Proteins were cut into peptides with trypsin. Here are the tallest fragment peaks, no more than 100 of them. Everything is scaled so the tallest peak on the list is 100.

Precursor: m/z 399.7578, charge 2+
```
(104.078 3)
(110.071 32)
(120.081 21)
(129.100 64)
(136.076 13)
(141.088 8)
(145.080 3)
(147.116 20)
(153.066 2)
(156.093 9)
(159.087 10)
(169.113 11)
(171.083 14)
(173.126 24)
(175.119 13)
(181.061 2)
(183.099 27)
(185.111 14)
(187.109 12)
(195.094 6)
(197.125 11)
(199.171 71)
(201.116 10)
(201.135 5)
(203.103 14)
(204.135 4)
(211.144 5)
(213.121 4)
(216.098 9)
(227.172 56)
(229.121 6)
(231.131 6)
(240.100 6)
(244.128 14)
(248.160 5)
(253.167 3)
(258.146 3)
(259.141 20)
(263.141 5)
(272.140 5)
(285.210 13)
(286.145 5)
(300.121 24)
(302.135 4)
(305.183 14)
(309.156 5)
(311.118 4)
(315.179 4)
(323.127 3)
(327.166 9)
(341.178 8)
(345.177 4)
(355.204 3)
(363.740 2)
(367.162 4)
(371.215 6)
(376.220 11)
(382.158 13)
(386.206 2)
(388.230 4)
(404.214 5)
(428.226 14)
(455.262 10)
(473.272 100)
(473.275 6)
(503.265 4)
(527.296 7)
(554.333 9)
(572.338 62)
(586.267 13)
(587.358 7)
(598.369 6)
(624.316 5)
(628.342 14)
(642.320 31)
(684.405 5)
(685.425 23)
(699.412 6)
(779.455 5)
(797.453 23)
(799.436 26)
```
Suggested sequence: ILVPAGTK
Confidence: almost certain, 99%
Modifications: none; Molecular formula: C37H67N9O10; Calculated mass: 797.5011 Da; Precursor mass error: -0.1 ppm; Intensity explained: 30%; Cleavages seen: 7 of 7; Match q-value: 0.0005; Measured neutral mass: 797.501 Da; Order taken from the database: none
Assignments: 147.12 -> y1; 227.17 -> b2; 231.13 -> y2-NH3; 248.16 -> y2; 305.18 -> y3; 327.17 -> int PAGT; 376.22 -> y4; 455.26 -> y5-H2O; 473.27 -> y5; 554.33 -> y6-H2O; 572.34 -> y6; 685.43 -> y7